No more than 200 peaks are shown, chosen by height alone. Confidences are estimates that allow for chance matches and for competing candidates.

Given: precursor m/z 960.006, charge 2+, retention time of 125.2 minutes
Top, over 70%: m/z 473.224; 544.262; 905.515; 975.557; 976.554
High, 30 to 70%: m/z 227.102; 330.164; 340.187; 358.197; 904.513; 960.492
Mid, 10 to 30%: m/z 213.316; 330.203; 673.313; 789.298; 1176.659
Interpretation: [Acetyl]-TTIDAEATVAPLEFAVTK
Confidence in the match: probable
PTMs: acetylation on the N-terminus | Molecular formula: C86H139N19O30 | Monoisotopic mass: 1917.9935 Da | Share of listed intensity explained: 60% | Bond coverage: 5 of 17 | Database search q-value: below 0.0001 | Measured neutral mass: 1917.997 Da | Stretches of unproven order: T1-I3, E6-V9, P11-K18
Peak assignments:
- b2-18, 227.102
- TID internal, 330.164
- a3, 330.203
- b3-18, 340.187
- b3, 358.197
- b4, 473.224
- b5, 544.262
- y8, 904.513
- y9, 975.557

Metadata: Origin (species): Microbacterium sp. The proteins underwent trypsin digestion. Instrument | Q Exactive HF.